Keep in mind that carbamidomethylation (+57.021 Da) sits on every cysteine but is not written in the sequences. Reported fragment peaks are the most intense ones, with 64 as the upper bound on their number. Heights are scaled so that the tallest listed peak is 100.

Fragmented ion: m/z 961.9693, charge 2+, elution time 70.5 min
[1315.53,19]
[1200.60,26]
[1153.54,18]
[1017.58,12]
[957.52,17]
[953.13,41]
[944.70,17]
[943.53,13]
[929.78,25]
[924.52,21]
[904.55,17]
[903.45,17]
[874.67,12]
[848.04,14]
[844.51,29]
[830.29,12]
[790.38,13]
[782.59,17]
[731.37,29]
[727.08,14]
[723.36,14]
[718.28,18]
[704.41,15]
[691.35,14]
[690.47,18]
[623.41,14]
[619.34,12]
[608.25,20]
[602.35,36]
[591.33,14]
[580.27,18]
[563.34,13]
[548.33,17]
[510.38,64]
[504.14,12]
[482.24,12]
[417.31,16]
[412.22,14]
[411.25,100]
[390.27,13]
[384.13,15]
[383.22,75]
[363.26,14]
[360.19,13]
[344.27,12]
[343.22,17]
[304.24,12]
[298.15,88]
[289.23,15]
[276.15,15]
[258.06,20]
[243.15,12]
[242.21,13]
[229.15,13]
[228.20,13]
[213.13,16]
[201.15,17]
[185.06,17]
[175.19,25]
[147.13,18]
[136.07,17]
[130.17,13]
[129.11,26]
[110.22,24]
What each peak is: y1+ (175.19), a2+ (201.15), b2+ (229.15), y2+ (304.24), b3+ (343.22), y3+ (417.31), a5+ (580.27), b5-NH3+ (591.33), y5+ (602.35), b5+ (608.25), b6+ (723.36), y12++ (727.08), y6+ (731.37), y7+ (844.51), y14++ (848.04), precursor-H2O++ (953.13), y8+ (957.52), y10+ (1200.60), y11+ (1315.53)
Leading candidate: DLNQHN(+0.98)GWLLEGQIER (prob. 98%)
Modifications: deamidation on N6
Elemental formula: C83H127N25O28
Calculated mass: 1921.9282 Da
Error: -2.2 ppm
Share of listed intensity explained: 29%
Neutral mass: 1921.924 Da

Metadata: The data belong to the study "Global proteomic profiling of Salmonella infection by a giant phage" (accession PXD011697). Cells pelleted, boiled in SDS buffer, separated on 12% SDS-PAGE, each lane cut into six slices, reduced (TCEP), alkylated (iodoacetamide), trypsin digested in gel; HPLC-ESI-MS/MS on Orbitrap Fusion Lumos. Conditions of this sample: organism: Salmonella enterica serovar Typhimurium; material: cells; medium: M9CA medium with glucose. Protease used: trypsin. Spectra from Orbitrap Fusion Lumos. The fragment scans are low resolution (about ±0.5 m/z).